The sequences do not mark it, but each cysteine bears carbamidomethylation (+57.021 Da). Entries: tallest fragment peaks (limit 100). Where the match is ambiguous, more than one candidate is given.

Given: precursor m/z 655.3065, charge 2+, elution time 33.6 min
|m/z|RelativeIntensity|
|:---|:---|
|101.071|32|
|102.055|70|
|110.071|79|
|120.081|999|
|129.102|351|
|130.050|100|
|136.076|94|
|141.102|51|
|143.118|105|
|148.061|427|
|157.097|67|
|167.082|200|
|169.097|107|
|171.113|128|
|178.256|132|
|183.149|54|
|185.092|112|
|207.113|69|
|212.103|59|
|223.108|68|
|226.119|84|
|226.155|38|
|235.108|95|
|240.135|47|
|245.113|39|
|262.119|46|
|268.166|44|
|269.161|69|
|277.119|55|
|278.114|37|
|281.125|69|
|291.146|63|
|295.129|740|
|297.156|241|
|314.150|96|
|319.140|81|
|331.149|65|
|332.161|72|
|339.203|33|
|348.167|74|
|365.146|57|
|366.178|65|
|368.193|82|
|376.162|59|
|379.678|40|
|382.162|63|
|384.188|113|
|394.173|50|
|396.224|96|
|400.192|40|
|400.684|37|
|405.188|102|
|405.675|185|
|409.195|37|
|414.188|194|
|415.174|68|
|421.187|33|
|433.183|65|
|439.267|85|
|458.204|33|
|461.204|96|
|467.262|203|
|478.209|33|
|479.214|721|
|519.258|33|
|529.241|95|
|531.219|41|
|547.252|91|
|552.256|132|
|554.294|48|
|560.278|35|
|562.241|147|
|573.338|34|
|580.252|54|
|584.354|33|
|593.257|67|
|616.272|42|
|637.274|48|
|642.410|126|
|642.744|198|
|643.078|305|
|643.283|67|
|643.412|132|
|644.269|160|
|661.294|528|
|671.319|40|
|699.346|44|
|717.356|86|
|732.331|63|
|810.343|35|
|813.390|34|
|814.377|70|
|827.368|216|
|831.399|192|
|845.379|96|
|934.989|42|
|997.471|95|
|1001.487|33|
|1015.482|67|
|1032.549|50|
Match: VAPAGASYNPSFE
Match confidence: 99%
Lower-ranked matches: none
Molecular formula: C59H84N14O20 | Calculated monoisotopic mass: 1308.5986 Da | Precursor error: -0.1 ppm | Explained intensity: 48% | Bond coverage: 11 of 12 | Protein's organism: Homo sapiens | Neutral mass: 1308.598 Da | Residues whose order the peaks leave open: V1-A2
Ions assigned: 148.061 is y1; 295.129 is y2; 382.162 is y3; 479.214 is y4; 593.257 is y5; 171.113 is b2; 268.166 is b3; 339.203 is b4; 396.224 is b5; 467.262 is b6; 554.294 is b7; 717.356 is b8; 831.399 is b9; 1015.482 is b11; 130.050 is y1-H2O; 277.119 is y2-H2O; 461.204 is y4-H2O; 699.346 is b8-H2O; 813.390 is b9-H2O; 814.377 is b9-NH3; 997.471 is b11-H2O; 143.118 is a2; 439.267 is a6; 226.119 is internal PAG; 240.135 is internal APA; 297.156 is internal APAG; 314.150 is internal PSF-H2O; 332.161 is internal PSF; 365.146 is internal SYN; 384.188 is internal PAGAS; 547.252 is internal PAGASY; 102.055 is imm E; 120.081 is imm F; 136.076 is imm Y

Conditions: Taxonomy: Homo sapiens. The peptides result from digestion with Glu-C. The mass spectrometer used was Orbitrap Fusion Lumos, with HCD as the fragmentation method.